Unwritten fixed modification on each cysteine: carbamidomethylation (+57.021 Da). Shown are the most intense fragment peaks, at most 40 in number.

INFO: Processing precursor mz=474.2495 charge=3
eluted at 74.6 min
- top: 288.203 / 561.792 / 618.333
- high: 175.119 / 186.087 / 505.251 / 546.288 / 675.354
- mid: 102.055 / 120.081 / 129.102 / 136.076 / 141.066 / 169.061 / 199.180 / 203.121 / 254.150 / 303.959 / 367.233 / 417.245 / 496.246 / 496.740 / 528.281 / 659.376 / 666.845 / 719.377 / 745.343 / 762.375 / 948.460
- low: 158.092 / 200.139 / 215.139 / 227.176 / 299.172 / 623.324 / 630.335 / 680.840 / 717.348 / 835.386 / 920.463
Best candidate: ANLLQAEIEELR, carrying a sodium ion in place of a proton (+21.982 Da) at an undetermined site (90%)
Fragment annotation: Imm-E at 102.055; a_2 at 158.092; b_2-NH3 at 169.061; y_1 at 175.119; b_2 at 186.087; LL-CO internal at 199.180; LL internal at 227.176; y_2 at 288.203; b_3 at 299.172; y_3 at 417.245; y_8-H2O++ at 496.246; y_8-NH3++ at 496.740; y_8++ at 505.251; y_4-H2O at 528.281; y_4 at 546.288; y_9++ at 561.792; y_10++ at 618.333; y_5 at 659.376; y_11-NH3++ at 666.845; y_11++ at 675.354; b_7-NH3 at 745.343; b_7 at 762.375

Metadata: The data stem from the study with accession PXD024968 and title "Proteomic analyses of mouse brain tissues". The sample material stems from Mus musculus. The proteins underwent trypsin digestion. How were the spectra acquired? On Q Exactive HF, using HCD.